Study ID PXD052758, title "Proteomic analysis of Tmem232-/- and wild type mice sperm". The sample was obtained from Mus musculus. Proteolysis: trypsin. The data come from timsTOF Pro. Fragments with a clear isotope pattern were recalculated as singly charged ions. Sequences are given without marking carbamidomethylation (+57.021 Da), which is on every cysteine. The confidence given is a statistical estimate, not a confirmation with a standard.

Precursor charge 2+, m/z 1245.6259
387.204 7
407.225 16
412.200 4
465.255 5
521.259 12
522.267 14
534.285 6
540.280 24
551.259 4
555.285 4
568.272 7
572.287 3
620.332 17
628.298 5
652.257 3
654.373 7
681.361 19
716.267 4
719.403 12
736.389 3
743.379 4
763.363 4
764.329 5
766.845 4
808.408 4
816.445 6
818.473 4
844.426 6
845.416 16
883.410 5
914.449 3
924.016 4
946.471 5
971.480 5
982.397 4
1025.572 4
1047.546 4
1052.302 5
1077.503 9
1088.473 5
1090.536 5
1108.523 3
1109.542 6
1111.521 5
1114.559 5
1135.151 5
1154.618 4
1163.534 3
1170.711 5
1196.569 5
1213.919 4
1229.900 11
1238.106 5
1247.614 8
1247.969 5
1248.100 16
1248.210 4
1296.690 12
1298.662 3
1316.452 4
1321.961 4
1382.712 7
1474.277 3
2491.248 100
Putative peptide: YFSGLIYTYSGLFCVVVNPYK
P(correct): 90%
PTMs: only the fixed ones
Cleavages seen: 9 of 20
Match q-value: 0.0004
From protein: Myosin-11 (Myh11, O08638)
Residues: 109-129
Taxon: Mus musculus
Peaks accounted for:
| m/z | ion |
|---|---|
| 407.225 | y3 |
| 521.259 | y4 |
| 540.280 | a5 |
| 568.272 | b5 |
| 620.332 | y5 |
| 681.361 | b6 |
| 719.403 | y6 |
| 818.473 | y7 |
| 844.426 | b7 |
| 1090.536 | b9-H2O |
| 1108.523 | b9 |
| 1382.712 | y12 |